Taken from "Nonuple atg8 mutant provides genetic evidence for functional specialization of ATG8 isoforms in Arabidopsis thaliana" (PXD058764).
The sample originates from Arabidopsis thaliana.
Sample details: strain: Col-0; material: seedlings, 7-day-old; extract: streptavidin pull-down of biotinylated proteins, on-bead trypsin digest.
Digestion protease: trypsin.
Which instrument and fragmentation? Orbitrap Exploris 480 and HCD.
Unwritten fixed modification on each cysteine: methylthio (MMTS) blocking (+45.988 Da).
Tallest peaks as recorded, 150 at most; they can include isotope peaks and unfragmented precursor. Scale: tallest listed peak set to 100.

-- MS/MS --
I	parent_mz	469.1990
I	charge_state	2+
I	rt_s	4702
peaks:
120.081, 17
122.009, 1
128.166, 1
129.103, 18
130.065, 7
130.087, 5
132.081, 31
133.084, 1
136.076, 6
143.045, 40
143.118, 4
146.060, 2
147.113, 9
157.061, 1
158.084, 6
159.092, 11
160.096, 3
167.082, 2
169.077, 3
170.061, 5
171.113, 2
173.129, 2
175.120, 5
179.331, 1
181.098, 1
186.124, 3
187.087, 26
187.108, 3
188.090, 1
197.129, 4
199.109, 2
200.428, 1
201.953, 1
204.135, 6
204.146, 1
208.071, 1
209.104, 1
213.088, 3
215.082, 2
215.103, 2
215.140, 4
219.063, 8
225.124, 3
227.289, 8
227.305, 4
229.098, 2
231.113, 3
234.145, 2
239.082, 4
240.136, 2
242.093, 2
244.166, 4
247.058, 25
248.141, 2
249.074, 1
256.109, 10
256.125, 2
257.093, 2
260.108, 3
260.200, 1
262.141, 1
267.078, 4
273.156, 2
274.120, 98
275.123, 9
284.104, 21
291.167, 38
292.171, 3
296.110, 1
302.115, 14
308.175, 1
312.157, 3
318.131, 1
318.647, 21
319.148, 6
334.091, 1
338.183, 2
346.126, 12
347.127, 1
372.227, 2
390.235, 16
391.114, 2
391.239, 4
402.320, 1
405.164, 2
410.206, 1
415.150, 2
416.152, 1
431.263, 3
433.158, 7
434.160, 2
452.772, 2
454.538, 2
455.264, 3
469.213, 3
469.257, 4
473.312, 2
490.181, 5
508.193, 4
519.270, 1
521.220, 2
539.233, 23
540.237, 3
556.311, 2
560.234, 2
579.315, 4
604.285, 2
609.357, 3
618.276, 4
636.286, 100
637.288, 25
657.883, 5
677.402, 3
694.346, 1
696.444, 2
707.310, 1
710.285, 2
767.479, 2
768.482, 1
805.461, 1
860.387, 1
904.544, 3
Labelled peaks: 147.113 -> y1+, 204.135 -> y2+, 291.167 -> y3+, 390.235 -> y4+, 539.233 -> y5+, 636.286 -> y6+, 318.647 -> y6++, 302.115 -> b2+, 129.103 -> y1-H2O+, 130.087 -> y1-NH3+, 186.124 -> y2-H2O+, 187.108 -> y2-NH3+, 273.156 -> y3-H2O+, 372.227 -> y4-H2O+, 521.220 -> y5-H2O+, 618.276 -> y6-H2O+, 284.104 -> b2-H2O+, 274.120 -> a2+, 219.063 -> int. PC-CO, 247.058 -> int. PC, 249.074 -> int. CV, 346.126 -> int. PCV, 433.158 -> int. PCVS, 490.181 -> int. PCVSG, 159.092 -> imm. W, 160.096 -> imm. W isotope, 275.123 -> a2+ isotope, 292.171 -> y3+ isotope, 319.148 -> y6++ isotope, 347.127 -> int. PCV isotope, 391.239 -> y4+ isotope, 434.160 -> int. PCVS isotope, 540.237 -> y5+ isotope, 637.288 -> y6+ isotope
Suggested sequence: DWPCVSGK
Match probability: 99%
Lower-ranked matches: nothing close
Mods: only the fixed ones
Molecular formula: C40H60N10O12S2
Calculated mass: 936.3834 Da
Mass error: +0.1 ppm
Backbone bonds with an ion: 6 of 7
Precursor neutral mass: 936.383 Da